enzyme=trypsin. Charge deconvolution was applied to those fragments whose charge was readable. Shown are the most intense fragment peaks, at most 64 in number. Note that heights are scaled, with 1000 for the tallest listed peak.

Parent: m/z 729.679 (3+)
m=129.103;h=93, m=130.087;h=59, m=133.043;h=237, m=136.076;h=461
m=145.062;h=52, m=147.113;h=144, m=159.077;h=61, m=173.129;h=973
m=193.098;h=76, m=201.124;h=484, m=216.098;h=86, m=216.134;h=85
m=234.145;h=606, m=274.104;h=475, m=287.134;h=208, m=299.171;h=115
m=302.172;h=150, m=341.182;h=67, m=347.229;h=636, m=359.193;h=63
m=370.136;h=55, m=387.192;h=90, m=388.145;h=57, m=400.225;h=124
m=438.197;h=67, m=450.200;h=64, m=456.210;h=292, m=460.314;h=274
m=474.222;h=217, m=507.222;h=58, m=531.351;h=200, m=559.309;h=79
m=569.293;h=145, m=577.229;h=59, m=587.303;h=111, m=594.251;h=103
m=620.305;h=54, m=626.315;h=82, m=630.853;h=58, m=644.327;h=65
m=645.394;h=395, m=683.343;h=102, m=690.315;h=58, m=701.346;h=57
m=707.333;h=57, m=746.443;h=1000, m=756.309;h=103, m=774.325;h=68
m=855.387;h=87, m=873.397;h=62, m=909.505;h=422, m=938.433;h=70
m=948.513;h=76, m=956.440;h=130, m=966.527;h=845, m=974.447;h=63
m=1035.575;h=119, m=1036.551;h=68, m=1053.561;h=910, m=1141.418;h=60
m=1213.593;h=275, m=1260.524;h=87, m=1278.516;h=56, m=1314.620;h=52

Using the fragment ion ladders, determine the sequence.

The precursor ion at m/z 729.679 carries charge 3+, so its neutral mass is 2186.015 Da.

y series, C-terminal residue first, counted from water plus a proton (19.018):
y1 147.113: +128.095 = K
y2 234.145: +87.032 = S
y3 347.229: +113.084 = L/I
y4 460.314: +113.085 = L/I
y5 531.351: +71.037 = A
y6 645.394: +114.043 = N
y7 746.443: +101.049 = T
y8 909.505: +163.062 = Y
y9 966.527: +57.022 = G
y10 1053.561: +87.034 = S
y11 1213.593: +160.032 = C(+57.02)
The whole peptide (MH+) lies 973.43 above the last y ion, matching a stretch of undetermined residues

Stepping through the b ions from the N-terminus, beginning from a proton (1.007):
b2 201.124: +200.117 = maybe L/I + S, or T + V; order not shown
b3 302.172: +101.048 = T
b4 359.193: +57.021 = G
b5 474.222: +115.029 = D
b6 587.303: +113.081 = L/I
b7 644.327: +57.024 = G
b8 701.346: +57.019 = G
b10 873.397: +172.051 = maybe D + G; order not shown
b11 974.447: +101.050 = T

Together the steps give (200.117 Da)TGDLGG(172.051 Da)TC[Carbamidomethyl]SGYTNALLSK, with each open stretch written as its mass. I and L are not distinguished.

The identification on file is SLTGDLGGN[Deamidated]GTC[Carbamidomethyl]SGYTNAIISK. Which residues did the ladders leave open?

SL weighs 200.116, for the gap of 200.117.
N[Deamidated]G weighs 172.048, for the gap of 172.051.
Peptide mass: 2186.016 Da (calculated).

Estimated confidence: 95%
Peak identities: 129.103 (y1-H2O); 130.087 (y1-NH3); 133.043 (imm(C(cam))); 136.076 (imm(Y)); 145.062 (int(SG)); 147.113 (y1); 159.077 (int(TG)); 173.129 (a2); 201.124 (b2); 216.098 (int(TN)); 216.134 (y2-H2O); 234.145 (y2); 274.104 (int(TGD)); 287.134 (int(TNA)); 299.171 (int(NAI)); 302.172 (b3); 341.182 (b4-H2O); 347.229 (y3); 359.193 (b4); 450.200 (int(YTNA)); 456.210 (b5-H2O); 460.314 (y4); 474.222 (b5); 531.351 (y5); 559.309 (a6); 569.293 (b6-H2O); 587.303 (b6); 626.315 (b7-H2O); 644.327 (b7); 645.394 (y6); 683.343 (b8-H2O); 701.346 (b8); 746.443 (y7); 855.387 (b10-H2O); 873.397 (b10); 909.505 (y8); 948.513 (y9-H2O); 956.440 (b11-H2O); 966.527 (y9); 974.447 (b11); 1053.561 (y10); 1213.593 (y11); 1260.524 (b14-H2O)